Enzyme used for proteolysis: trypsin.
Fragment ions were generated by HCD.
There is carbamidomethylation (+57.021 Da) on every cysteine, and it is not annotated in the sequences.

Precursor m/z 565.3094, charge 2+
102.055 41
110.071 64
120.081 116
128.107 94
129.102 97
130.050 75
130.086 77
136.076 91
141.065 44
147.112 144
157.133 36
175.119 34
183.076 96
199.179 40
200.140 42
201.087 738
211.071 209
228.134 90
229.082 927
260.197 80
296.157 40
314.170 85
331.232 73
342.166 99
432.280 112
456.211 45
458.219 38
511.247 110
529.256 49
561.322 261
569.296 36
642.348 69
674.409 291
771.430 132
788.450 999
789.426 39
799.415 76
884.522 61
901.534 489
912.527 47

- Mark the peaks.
  147.11 is y1+ +K, 260.20 is y2+ +I, 331.23 is y3+ +A, 432.28 is y4+ +T, 561.32 is y5+ +E, 674.41 is y6+ +I, 788.45 is y7+ +N, 901.53 is y8+ +L, 229.08 is b2+ +(ac)-DA, 342.17 is b3+ +L, 456.21 is b4+ +N, 569.30 is b5+ +I, 129.10 is y1-H2O+, 130.09 is y1-NH3+, 771.43 is y7-NH3+, 211.07 is b2-H2O+, 130.05 is a1+, 201.09 is a2+, 314.17 is a3+, 200.14 is int LN-CO, 228.13 is int LN, 102.06 is immonium E

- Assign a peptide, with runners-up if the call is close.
  (ac)-DALNIETAIK (99%)